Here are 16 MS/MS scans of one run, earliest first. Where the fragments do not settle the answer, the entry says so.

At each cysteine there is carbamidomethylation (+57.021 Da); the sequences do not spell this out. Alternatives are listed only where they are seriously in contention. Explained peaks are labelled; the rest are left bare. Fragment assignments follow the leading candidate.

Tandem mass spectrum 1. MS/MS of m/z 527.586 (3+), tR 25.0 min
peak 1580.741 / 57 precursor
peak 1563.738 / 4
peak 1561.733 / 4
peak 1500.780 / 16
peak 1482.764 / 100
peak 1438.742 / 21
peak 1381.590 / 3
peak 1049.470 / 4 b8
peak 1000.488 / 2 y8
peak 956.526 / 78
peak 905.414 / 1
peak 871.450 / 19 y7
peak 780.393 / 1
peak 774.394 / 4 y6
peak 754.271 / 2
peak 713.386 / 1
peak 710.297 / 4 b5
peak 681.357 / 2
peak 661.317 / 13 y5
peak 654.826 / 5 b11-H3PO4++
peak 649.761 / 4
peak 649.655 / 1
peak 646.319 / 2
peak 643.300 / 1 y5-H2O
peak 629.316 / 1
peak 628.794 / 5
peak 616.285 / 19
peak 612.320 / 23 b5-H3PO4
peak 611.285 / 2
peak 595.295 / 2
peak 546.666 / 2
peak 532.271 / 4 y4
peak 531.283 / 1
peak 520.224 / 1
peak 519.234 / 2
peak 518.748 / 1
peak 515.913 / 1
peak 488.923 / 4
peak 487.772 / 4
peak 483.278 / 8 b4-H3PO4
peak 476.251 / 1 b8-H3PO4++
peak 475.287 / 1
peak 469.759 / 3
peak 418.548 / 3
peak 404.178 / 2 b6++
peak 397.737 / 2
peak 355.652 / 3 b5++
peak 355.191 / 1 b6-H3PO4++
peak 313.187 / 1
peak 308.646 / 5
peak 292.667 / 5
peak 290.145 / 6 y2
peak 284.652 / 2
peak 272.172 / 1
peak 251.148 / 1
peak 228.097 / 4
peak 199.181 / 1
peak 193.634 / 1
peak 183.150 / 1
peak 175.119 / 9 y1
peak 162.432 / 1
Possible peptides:
  RRTS[Phospho]EPIEIEDR, more likely than not
  RRT[Phospho]SEPIEIEDR, less likely
Too few site-determining ions to place the modification firmly.

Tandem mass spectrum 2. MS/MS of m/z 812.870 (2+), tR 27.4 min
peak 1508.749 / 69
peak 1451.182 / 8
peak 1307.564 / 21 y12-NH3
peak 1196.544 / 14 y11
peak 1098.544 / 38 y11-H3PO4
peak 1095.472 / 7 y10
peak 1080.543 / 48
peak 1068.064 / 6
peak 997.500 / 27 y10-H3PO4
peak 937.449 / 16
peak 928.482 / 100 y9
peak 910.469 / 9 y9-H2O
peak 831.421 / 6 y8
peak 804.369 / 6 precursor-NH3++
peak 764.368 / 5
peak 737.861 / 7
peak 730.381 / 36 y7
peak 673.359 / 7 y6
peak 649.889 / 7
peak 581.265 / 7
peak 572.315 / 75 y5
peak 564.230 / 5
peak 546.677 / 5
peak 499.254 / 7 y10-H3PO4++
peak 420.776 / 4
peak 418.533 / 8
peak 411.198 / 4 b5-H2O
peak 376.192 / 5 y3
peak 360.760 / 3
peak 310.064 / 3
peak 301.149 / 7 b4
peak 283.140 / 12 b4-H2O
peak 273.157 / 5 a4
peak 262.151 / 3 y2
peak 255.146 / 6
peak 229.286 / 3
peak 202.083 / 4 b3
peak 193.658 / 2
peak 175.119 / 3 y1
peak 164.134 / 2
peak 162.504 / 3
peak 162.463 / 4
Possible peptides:
  GGSVQTS[Phospho]PTGTPVNSR, almost certain
Explained intensity: 64% | Bonds covered: 12 of 15 | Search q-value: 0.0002

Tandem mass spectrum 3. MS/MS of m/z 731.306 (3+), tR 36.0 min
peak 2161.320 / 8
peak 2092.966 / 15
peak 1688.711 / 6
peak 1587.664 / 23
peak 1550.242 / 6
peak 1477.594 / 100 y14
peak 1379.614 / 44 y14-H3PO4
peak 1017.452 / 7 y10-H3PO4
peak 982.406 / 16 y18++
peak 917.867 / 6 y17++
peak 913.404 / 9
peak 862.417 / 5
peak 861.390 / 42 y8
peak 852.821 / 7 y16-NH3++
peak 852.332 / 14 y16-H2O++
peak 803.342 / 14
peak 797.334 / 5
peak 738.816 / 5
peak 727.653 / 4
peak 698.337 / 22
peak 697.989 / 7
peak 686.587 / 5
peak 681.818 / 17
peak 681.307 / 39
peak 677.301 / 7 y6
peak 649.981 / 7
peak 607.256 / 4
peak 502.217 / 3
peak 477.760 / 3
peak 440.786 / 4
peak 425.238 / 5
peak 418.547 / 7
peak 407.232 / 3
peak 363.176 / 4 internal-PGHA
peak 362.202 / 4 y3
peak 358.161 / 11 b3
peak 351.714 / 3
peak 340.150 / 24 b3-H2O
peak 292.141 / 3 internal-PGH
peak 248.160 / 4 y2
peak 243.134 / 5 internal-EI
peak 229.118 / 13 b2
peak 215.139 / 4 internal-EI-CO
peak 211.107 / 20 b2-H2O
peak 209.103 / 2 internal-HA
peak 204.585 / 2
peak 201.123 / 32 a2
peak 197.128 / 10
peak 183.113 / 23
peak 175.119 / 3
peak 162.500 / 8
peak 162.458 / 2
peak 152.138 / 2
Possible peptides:
  EVEIEDPGHASS[Phospho]PSGEENTK, more likely than not
  EVEIEDPGHAS[Phospho]SPSGEENTK, less likely
Too few site-determining ions to place the modification firmly.

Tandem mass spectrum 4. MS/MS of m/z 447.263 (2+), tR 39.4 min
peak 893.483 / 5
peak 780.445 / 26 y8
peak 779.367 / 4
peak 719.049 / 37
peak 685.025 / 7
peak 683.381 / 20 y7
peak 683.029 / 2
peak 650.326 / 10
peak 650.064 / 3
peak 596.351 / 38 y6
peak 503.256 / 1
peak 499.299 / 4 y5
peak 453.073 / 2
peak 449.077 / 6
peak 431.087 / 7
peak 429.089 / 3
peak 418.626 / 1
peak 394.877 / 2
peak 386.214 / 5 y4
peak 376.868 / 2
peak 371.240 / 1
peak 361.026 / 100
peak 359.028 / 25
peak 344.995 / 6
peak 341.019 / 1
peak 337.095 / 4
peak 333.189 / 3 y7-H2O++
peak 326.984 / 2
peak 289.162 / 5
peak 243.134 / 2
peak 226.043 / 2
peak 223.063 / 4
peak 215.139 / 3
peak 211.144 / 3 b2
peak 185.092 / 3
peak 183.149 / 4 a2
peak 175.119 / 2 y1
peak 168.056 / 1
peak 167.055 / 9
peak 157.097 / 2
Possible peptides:
  LPSPIGGPR, almost certain
Explained intensity: 28% | Bonds covered: 6 of 8 | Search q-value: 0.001

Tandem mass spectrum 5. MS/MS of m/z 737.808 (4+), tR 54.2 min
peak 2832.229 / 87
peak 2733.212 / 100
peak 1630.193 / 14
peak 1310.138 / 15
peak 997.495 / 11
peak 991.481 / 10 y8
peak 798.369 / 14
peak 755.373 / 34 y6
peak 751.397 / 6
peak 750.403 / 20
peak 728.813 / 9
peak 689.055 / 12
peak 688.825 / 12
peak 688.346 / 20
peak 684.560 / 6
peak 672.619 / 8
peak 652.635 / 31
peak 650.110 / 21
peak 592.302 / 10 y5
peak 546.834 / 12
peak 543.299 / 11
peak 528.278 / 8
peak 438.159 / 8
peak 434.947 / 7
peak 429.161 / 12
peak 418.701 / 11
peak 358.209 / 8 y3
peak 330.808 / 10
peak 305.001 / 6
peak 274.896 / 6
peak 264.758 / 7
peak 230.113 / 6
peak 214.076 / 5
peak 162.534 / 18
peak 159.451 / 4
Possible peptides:
  S[Phospho]TLSRDSS[Phospho]PPASHTEEDHVYSFPNK, less likely
  ST[Phospho]LSRDSS[Phospho]PPASHTEEDHVYSFPNK, less likely
  STLSRDS[Phospho]S[Phospho]PPASHTEEDHVYSFPNK, less likely
Too few site-determining ions to place the modification firmly.

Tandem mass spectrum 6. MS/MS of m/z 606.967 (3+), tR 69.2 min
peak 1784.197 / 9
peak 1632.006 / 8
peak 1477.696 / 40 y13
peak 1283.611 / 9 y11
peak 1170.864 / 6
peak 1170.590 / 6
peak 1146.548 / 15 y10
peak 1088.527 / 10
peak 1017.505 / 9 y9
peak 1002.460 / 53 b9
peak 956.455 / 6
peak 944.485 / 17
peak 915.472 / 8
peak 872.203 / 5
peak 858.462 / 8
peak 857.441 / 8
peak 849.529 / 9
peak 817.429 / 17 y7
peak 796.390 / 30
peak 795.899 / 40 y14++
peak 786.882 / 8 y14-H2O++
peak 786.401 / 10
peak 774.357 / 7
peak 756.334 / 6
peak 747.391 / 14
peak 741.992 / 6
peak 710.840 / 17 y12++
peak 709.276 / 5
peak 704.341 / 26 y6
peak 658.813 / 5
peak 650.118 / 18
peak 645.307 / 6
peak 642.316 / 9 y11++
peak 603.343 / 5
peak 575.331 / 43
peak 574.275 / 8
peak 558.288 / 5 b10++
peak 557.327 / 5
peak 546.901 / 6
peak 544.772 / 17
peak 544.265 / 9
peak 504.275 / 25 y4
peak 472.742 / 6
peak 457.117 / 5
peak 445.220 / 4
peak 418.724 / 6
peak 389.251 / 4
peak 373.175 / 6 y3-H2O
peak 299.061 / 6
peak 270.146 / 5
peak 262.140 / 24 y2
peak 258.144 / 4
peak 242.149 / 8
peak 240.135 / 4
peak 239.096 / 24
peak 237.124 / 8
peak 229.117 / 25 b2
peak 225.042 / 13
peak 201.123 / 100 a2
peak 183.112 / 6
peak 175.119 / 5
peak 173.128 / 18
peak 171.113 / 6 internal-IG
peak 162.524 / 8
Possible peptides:
  DIIGHHEAEIEALEDK, almost certain
Explained intensity: 50% | Bonds covered: 10 of 15 | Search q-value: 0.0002

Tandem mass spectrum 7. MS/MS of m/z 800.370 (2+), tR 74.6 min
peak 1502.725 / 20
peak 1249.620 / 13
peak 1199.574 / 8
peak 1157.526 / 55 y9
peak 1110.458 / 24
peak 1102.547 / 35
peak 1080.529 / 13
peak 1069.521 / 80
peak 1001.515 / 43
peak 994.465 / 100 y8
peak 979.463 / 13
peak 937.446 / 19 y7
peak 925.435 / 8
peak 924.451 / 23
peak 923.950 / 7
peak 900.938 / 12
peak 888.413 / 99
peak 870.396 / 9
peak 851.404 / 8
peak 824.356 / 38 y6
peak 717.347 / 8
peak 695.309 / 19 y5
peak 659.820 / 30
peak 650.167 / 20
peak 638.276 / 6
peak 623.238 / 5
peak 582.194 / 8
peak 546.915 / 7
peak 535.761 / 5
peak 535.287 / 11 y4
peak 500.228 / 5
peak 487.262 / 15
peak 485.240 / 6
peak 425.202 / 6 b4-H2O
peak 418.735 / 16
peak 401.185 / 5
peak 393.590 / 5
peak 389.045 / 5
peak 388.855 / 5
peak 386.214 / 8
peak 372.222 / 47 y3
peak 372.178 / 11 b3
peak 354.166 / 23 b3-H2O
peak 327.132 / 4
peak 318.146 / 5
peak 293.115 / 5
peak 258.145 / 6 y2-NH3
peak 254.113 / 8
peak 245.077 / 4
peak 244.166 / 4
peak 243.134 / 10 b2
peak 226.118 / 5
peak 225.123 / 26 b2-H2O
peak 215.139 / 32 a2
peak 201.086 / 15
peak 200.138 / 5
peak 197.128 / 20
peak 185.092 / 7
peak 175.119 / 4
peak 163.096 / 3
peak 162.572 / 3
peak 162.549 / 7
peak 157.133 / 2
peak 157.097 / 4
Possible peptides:
  ELEAYGIECYPQK, almost certain
Explained intensity: 37% | Bonds covered: 9 of 12 | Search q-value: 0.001

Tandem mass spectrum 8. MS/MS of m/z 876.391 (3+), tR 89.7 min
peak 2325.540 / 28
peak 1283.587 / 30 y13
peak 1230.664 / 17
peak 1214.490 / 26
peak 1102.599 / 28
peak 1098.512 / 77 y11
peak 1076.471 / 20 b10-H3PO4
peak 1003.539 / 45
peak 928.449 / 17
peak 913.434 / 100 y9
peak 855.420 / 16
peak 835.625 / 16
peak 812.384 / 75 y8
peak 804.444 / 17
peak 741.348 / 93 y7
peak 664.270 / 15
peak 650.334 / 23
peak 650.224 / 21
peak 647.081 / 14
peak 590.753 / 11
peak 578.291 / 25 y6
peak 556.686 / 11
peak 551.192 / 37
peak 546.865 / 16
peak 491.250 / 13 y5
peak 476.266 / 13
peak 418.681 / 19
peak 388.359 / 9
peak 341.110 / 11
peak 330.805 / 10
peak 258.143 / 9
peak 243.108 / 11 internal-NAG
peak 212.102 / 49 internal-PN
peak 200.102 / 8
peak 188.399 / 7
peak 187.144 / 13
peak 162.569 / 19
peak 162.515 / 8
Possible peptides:
  T[Phospho]LPNPPSEEEAVNAGQTAYSTGSAR, about even
  TLPNPPS[Phospho]EEEAVNAGQTAYSTGSAR, about even
Too few site-determining ions to place the modification firmly.

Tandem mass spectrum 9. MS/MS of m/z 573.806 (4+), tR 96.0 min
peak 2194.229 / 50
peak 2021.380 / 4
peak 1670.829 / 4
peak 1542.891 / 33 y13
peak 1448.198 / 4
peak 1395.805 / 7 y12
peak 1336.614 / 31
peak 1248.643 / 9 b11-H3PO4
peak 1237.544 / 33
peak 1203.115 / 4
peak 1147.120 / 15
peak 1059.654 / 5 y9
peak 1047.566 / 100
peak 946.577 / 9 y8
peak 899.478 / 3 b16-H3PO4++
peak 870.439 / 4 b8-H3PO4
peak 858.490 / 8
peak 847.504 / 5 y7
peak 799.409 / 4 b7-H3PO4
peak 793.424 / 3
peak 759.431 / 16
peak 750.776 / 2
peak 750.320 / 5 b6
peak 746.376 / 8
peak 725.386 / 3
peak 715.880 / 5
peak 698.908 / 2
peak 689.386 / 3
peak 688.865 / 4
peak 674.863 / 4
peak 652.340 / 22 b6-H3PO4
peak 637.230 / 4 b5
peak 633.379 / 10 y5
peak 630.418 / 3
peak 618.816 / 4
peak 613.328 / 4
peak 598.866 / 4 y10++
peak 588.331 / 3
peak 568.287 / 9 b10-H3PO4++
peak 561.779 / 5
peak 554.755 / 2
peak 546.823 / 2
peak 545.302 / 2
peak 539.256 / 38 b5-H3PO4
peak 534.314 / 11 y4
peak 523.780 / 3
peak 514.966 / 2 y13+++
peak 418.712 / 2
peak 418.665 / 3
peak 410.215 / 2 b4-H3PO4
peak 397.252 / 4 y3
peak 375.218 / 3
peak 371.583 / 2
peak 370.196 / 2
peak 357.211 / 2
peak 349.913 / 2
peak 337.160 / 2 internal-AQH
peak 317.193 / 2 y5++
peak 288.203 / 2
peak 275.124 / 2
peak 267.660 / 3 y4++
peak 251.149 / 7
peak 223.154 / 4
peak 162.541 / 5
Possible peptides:
  RS[Phospho]PSELFAQHIVTIVHHIK, more likely than not
  RSPS[Phospho]ELFAQHIVTIVHHIK, less likely
Too few site-determining ions to place the modification firmly.

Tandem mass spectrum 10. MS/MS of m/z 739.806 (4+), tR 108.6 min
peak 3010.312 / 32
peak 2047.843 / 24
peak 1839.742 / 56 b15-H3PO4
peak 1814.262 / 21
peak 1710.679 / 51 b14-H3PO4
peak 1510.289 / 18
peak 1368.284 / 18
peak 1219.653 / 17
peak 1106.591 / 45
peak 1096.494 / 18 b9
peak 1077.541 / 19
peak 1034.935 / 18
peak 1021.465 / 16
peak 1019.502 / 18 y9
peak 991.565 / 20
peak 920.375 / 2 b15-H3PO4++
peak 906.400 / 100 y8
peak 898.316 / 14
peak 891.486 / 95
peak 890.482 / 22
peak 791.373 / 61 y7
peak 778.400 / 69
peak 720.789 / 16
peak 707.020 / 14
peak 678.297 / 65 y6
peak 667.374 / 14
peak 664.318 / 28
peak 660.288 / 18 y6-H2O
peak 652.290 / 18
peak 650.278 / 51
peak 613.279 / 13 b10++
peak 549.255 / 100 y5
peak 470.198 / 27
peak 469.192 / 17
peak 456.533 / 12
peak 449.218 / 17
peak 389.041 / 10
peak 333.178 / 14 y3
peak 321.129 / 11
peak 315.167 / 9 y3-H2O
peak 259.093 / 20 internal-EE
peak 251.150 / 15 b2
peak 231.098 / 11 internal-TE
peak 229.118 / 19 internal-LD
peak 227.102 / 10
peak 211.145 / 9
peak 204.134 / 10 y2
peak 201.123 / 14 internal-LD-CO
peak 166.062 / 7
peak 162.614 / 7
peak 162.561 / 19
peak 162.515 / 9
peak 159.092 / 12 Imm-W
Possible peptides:
  LHKTEDGEWEWS[Phospho]DDELDLESEEGK, highly likely
Explained intensity: 46% | Bonds covered: 10 of 23 | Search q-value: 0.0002

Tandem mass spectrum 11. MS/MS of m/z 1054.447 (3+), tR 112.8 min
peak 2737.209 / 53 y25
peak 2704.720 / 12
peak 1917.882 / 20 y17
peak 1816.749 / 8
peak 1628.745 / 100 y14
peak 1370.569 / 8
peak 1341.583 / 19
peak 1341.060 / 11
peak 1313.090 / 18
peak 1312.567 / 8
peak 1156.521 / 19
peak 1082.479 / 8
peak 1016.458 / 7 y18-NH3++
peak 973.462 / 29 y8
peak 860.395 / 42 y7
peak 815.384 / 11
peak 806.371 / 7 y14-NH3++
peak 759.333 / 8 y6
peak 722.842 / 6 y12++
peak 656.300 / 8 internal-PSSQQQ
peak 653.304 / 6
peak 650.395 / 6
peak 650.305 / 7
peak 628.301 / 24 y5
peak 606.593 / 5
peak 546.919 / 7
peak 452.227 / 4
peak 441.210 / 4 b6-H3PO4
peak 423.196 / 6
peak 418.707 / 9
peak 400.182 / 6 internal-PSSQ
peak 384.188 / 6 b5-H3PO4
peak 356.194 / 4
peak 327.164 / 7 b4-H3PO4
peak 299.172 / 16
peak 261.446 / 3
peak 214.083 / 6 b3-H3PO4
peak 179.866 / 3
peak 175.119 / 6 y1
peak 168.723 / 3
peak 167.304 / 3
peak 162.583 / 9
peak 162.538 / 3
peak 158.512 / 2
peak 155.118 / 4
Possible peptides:
  S[Phospho]GSIGGPDTFNMGTMPSSQQQITMGQMHR, about even
  SGS[Phospho]IGGPDTFNMGTMPSSQQQITMGQMHR, about even
  SGSIGGPDT[Phospho]FNMGTMPSSQQQITMGQMHR, less likely
Too few site-determining ions to place the modification firmly.

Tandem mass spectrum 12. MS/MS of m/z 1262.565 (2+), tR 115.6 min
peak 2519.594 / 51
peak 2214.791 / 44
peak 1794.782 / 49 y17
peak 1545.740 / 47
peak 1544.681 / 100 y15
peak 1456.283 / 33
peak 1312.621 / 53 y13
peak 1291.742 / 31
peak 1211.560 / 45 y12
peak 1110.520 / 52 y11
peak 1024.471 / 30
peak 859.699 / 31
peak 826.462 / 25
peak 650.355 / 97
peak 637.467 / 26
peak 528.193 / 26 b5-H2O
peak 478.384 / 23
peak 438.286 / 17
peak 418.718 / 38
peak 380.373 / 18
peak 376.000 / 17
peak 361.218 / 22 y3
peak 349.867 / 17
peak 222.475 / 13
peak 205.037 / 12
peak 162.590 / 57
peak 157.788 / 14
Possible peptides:
  DVESDLASYTMTTSTGGSCTVVSR, highly likely
Explained intensity: 35% | Bonds covered: 6 of 23 | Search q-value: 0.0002

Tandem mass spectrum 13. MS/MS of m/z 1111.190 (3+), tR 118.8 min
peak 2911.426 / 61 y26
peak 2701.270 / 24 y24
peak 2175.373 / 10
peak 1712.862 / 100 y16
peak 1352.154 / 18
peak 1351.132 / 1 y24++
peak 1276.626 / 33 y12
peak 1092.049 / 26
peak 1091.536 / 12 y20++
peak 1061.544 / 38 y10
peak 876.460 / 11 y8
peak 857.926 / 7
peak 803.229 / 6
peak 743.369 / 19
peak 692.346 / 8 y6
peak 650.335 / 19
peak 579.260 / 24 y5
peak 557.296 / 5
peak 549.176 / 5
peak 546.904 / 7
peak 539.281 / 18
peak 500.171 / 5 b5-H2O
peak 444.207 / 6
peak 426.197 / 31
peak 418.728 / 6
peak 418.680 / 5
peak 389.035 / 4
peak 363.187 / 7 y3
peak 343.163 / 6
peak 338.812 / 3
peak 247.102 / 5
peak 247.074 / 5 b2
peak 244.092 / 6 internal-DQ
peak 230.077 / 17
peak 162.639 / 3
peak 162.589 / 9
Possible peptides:
  MDSSPIFDQEPKDEPPELSQGQALLSESEK, highly likely
Explained intensity: 59% | Bonds covered: 11 of 29 | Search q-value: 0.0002

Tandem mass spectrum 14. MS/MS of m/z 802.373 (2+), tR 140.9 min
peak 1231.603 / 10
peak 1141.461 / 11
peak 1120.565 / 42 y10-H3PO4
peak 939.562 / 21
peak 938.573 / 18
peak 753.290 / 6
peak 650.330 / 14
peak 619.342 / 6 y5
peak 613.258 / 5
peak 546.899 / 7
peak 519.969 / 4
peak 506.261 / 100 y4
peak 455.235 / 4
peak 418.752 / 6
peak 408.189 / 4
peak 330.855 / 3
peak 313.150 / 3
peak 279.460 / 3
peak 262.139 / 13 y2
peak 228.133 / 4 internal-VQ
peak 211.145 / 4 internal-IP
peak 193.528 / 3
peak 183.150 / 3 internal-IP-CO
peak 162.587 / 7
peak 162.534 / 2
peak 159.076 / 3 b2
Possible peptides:
  SAVQGVS[Phospho]FEIPFDK, highly likely
Explained intensity: 57% | Bonds covered: 4 of 13 | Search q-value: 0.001

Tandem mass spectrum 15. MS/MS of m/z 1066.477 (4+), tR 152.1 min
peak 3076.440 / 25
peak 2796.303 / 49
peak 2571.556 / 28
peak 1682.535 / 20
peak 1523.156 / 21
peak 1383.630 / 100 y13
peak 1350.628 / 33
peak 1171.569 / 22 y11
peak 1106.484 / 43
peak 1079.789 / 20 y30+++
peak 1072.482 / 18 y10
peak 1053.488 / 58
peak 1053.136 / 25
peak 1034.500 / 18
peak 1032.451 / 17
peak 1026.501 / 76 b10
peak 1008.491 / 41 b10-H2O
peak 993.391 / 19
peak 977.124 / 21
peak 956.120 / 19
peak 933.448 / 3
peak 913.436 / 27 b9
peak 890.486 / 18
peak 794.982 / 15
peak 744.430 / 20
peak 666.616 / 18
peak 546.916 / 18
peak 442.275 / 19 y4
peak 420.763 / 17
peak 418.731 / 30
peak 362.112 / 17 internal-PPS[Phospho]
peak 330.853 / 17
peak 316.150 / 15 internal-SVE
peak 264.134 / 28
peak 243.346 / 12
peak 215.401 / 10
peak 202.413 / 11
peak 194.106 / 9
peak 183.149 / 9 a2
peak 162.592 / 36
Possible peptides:
  LPSVEDSANLPPS[Phospho]PPPS[Phospho]PAAEHFGPLDPDVGDEEEAGPLR, less likely
  LPS[Phospho]VEDSANLPPS[Phospho]PPPSPAAEHFGPLDPDVGDEEEAGPLR, less likely
  LPS[Phospho]VEDSANLPPSPPPS[Phospho]PAAEHFGPLDPDVGDEEEAGPLR, less likely
  LPSVEDS[Phospho]ANLPPS[Phospho]PPPSPAAEHFGPLDPDVGDEEEAGPLR, less likely
Too few site-determining ions to place the modification firmly.

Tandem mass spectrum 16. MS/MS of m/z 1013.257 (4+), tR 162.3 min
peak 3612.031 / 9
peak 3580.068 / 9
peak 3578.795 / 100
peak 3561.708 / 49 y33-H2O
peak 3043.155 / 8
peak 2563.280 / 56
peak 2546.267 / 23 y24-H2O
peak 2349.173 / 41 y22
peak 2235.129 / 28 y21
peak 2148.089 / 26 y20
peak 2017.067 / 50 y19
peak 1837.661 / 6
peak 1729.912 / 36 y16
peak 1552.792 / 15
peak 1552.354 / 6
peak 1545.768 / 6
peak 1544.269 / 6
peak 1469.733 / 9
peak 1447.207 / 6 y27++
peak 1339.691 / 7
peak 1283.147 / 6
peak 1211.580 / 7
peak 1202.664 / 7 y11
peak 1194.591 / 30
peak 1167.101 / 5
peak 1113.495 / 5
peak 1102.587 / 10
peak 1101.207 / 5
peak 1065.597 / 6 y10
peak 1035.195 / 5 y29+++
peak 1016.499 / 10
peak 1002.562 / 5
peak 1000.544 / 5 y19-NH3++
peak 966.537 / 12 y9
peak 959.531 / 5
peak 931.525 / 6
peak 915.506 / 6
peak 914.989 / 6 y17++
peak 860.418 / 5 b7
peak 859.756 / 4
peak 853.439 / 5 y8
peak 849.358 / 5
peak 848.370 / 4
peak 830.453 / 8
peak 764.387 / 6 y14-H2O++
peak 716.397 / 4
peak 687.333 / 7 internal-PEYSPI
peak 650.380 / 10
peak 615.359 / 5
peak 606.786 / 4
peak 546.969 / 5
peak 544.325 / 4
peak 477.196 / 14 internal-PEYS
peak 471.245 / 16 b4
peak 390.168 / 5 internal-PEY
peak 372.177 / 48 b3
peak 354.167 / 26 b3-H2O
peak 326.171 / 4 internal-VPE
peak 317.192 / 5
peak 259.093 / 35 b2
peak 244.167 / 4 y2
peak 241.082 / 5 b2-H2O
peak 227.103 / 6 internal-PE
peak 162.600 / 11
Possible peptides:
  EELVPEYSPISEISQNSMTSVALDDIHVLTGQVSHPK, highly likely
Explained intensity: 55% | Bonds covered: 17 of 36 | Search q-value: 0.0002

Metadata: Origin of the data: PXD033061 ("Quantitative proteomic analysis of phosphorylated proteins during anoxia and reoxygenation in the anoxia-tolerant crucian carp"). The sample was taken from Carassius carassius. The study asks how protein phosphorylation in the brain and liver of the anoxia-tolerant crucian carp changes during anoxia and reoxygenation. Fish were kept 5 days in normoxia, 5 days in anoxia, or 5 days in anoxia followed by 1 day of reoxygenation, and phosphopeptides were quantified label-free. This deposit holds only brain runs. The protein sample was treated with trypsin for digestion. The measurements were made on Q Exactive.